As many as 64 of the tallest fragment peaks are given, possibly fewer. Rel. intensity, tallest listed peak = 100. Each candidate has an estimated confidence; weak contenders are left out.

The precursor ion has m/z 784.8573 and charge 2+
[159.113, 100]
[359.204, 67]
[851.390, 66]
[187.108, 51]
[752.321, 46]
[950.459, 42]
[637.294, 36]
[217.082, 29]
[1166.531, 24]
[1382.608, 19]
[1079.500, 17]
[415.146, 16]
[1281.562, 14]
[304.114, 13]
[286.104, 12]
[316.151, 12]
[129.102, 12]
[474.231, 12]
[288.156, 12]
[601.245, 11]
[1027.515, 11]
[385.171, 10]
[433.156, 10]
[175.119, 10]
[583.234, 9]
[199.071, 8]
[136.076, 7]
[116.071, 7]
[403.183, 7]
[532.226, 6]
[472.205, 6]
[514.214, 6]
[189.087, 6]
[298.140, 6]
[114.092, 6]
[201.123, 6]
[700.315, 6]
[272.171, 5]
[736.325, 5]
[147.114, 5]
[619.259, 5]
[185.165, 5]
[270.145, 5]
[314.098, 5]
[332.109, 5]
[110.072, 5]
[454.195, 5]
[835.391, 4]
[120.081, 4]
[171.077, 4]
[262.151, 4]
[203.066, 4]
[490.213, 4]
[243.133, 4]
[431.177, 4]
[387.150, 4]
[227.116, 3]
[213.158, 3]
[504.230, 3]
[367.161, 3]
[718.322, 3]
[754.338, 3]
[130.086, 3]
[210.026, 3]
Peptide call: SVTDSEVVDYDSRP
Confidence: almost certain
Could also be: none in contention
Monoisotopic mass: 1567.7002 Da
Precursor error: -0.1 ppm
Share of listed intensity explained: 83%
Bond coverage: 12 of 13
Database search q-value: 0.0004
Neutral mass: 1567.700 Da
Stretches of unproven order: S1-V2
Annotated peaks:
159.113: a2
359.204: y3
851.390: y7
187.108: b2
752.321: y6
950.459: y8
637.294: y5
217.082: internal TD
1166.531: y10
1382.608: y12
1079.500: y9
1281.562: y11
304.114: internal TDS
286.104: internal TDS-H2O
316.151: internal VTD
474.231: y4
288.156: b3
601.245: b6-H2O
385.171: b4-H2O
433.156: internal TDSE
199.071: internal TD-H2O
136.076: immonium Y
116.071: y1
403.183: b4
472.205: b5-H2O
189.087: internal TD-CO
298.140: internal VTD-H2O
201.123: internal VT
700.315: b7-H2O
272.171: y2
619.259: b6
270.145: b3-H2O
314.098: internal DSE-H2O
332.109: internal DSE
203.066: internal DS
490.213: b5
431.177: internal DSEV
718.322: b7

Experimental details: Protein cleavage by trypsin. MS used: Q Exactive.